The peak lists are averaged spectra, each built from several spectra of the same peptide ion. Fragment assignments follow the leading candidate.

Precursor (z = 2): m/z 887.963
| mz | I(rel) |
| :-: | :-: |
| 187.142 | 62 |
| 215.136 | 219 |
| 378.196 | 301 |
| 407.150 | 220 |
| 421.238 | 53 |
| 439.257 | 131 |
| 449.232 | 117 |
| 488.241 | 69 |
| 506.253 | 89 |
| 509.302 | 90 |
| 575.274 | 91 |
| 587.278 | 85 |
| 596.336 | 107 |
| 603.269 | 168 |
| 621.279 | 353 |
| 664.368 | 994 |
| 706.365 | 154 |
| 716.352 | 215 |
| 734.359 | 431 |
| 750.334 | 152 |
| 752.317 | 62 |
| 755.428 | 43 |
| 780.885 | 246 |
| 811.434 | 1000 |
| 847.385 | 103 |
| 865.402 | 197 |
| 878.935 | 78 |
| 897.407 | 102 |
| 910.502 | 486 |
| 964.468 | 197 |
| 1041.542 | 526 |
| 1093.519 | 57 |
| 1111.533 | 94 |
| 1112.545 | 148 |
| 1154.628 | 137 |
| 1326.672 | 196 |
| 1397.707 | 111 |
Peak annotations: y4 at 439.257 | y6 +PQ at 664.368 | y7 +F at 811.434 | y8 +V at 910.502 | y9 +M at 1041.542 | y10 +I at 1154.628 | y12 +GD at 1326.672 | y13 +A at 1397.707 | y14^2+ +Y at 780.885 | b2 +TL at 215.136 | b3 +Y at 378.196 | b4 +A at 449.232 | b5 +G at 506.253 | b6 +D at 621.279 | b7 +I at 734.359 | b8 +M at 865.402 | b9 +V at 964.468 | b10 +F at 1111.533 | b5-H2O at 488.241 | b6-H2O at 603.269 | b7-H2O at 716.352 | b8-H2O at 847.385 | b10-H2O at 1093.519 | a2 at 187.142 | a4 at 421.238 | a7 at 706.365 | parent-H2O^2+ at 878.935 | YAGD internal at 407.150 | PQGLL internal at 509.302
Candidate sequences:
#1 TLYAGDIMVFPQGLLH - almost certain, 99%
Molecular formula: C83H127N19O22S
Share of listed intensity explained: 90%
Bond coverage: 10 of 15
Stretches of unproven order: T1-L2, P11-Q12, G13-H16

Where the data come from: The sample under study is from Zea mays. Dissociation method: CID.